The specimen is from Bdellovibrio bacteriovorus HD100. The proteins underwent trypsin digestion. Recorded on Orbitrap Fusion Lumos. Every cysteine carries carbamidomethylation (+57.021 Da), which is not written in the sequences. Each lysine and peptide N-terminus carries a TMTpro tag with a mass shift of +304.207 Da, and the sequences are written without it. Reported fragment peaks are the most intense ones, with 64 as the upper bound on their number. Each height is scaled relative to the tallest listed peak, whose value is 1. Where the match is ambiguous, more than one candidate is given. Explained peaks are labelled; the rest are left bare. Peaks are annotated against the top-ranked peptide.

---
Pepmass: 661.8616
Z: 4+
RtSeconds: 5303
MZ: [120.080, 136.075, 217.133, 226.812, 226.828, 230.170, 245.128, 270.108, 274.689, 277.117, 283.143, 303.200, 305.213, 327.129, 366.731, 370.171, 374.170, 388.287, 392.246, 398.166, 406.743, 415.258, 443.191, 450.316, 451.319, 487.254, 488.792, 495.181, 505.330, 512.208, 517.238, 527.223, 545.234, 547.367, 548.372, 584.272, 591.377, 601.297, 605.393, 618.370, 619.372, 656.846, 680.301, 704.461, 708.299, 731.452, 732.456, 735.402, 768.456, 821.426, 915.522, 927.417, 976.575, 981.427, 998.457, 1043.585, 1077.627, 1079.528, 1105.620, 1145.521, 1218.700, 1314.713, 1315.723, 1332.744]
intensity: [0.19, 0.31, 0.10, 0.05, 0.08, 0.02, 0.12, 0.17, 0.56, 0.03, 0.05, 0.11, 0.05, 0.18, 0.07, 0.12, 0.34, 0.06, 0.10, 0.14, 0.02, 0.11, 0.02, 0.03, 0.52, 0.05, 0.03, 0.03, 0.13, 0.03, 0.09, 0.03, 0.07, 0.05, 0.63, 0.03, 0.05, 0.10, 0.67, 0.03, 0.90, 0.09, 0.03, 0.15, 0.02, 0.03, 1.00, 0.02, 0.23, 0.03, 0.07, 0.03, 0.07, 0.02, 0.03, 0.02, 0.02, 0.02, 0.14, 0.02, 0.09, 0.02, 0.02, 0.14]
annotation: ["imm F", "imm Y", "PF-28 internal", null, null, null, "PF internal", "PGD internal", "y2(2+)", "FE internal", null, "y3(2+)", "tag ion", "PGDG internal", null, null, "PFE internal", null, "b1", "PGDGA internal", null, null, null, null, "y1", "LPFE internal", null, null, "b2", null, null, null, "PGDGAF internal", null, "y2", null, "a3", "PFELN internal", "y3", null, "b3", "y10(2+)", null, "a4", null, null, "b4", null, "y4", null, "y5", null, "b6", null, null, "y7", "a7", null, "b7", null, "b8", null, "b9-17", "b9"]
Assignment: SLNLPFELNPGDGAFYGPK (confidence 99%)
Modifications: only the fixed ones | Formula: C111[13C]14H188N24[15N]4O34 | Monoisotopic mass: 2643.4194 Da | Matched intensity: 86% | Protein: Threonine--tRNA ligase (thrS, Q6MML0) | Location: 455-473